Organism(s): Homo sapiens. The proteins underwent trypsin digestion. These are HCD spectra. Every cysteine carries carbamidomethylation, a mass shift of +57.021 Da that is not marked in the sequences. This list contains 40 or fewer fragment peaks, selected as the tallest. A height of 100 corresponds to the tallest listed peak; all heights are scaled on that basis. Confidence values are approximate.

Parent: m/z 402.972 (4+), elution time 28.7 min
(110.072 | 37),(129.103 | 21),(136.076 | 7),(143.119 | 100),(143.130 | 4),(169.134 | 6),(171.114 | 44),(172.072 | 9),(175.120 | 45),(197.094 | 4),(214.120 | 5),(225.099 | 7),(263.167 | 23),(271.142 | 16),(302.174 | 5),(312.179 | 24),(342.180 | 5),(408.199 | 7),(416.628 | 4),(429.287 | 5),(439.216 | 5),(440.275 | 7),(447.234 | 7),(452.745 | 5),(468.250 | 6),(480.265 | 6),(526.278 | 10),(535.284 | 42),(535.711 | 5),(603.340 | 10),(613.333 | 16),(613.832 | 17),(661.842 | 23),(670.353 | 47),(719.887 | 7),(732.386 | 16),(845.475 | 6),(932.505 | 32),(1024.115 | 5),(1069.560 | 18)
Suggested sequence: VAVNGVHSLEYKHR
P(correct): 99%
Molecular formula: C71H113N23O20
Cleavages seen: 11 of 13
Species: Homo sapiens
Measured neutral mass: 1607.859 Da
Fragment ions:
143.12 a(2)
670.35 y(11)²⁺
175.12 y(1)
171.11 b(2)
535.28 y(8)²⁺
110.07 imm. H
932.51 y(7)
312.18 y(2)
661.84 y(11)-NH3²⁺
1069.56 y(8)
613.83 y(10)²⁺ M+1
732.39 y(5)
271.14 VNG internal
613.33 y(10)²⁺
603.34 y(4)
526.28 y(8)-H2O²⁺
172.07 NG internal
440.28 y(3)
408.20 NGVH internal
447.23 y(11)³⁺
136.08 imm. Y
225.10 HS internal
719.89 y(12)²⁺
845.48 y(6)
480.27 y(12)³⁺
342.18 AVNG internal
214.12 VN internal
302.17 y(4)²⁺